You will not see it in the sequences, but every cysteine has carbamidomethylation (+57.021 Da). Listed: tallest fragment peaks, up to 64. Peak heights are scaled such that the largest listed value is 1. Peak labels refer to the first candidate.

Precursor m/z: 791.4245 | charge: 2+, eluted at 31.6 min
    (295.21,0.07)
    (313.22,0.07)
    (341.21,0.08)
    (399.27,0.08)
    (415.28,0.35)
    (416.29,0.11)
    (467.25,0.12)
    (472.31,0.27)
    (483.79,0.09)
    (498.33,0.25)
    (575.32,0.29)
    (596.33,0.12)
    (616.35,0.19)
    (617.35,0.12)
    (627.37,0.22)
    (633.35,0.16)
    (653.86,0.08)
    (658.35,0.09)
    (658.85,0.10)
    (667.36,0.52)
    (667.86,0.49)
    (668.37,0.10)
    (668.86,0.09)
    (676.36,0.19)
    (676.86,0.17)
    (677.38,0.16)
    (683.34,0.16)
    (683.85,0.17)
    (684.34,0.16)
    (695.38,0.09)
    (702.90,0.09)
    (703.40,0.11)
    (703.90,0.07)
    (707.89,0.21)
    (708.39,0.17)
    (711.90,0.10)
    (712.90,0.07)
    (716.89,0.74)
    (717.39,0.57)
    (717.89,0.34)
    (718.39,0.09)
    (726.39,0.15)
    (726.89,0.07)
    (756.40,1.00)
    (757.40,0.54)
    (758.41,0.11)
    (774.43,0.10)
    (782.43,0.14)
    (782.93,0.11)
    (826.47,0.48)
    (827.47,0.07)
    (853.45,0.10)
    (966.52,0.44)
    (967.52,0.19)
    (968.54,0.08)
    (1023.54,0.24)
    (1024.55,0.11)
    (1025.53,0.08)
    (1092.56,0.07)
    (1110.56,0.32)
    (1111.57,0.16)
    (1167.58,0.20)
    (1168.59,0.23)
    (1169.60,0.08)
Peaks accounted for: y4 415.28; y5 +G 472.31; y7 +GS 616.35; y9 +PL 826.47; b3 +RLE 399.27; b4 +V 498.33; b5 +E 627.37; b6 +E 756.40; b7 +P 853.45; b8 +L 966.52; b9 +G 1023.54; b10 +S 1110.56; b11 +G 1167.58; b10-H2O 1092.56; precursor-H2O++ 782.43; y4 isotope 416.29; b6 isotope 757.40; y9 isotope 827.47; b8 isotope 967.52; b9 isotope 1024.55; b10 isotope 1111.57
Best candidate: RLEVEEPLGSGPSVL (confidence 99%)
Formula: C69H116N18O24; Precursor mass error: -4.1 ppm; Matched intensity: 43%; Bond coverage: 9 of 14

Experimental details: The sample originates from Homo sapiens. Conditions of this sample: material: neural retina; clinical group: healthy (no visual impairment). The digestion used chymotrypsin. The peptides were measured on timsTOF Pro 2. Expect fragment mass errors of up to 0.5 m/z.